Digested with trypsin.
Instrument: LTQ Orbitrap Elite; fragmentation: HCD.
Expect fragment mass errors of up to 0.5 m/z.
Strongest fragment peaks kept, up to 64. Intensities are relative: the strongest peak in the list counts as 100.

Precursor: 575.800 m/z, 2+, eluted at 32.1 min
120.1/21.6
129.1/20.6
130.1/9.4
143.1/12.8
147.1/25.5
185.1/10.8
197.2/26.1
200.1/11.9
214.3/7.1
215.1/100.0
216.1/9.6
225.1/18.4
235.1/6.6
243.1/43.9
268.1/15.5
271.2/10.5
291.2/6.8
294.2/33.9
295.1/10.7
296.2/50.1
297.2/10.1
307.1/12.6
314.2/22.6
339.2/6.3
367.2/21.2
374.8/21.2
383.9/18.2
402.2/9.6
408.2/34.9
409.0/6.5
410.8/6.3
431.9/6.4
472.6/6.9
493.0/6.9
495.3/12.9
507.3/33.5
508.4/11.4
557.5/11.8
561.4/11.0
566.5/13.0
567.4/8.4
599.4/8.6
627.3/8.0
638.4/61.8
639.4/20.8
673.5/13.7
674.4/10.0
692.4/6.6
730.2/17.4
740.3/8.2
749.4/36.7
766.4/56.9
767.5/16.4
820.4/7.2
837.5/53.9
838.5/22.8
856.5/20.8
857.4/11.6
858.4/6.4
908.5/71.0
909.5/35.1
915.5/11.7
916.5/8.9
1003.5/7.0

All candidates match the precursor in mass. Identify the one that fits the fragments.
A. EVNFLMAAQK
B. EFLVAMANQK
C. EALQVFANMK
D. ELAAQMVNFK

D
Matches among the b and y ions: 1 for A, 2 for B, 3 for C and 12 for D.

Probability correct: 0.99
Identified fragments: imm. F (120.1), y1-H2O (129.1), y1 (147.1), a2 (215.1), b2-H2O (225.1), b2 (243.1), y2 (294.2), b3-H2O (296.2), b3 (314.2), b4-H2O (367.2), y6^2+ (383.9), y3 (408.2), y3 M+1 (409.0), b5-H2O (495.3), y4 (507.3), y4 M+1 (508.4), b6-NH3 (627.3), y5 (638.4), y5 M+1 (639.4), y6-NH3 (749.4), y6 (766.4), y6 M+1 (767.5), y7-NH3 (820.4), y7 (837.5), y7 M+1 (838.5), y8 (908.5), y8 M+1 (909.5), y9-H2O (1003.5)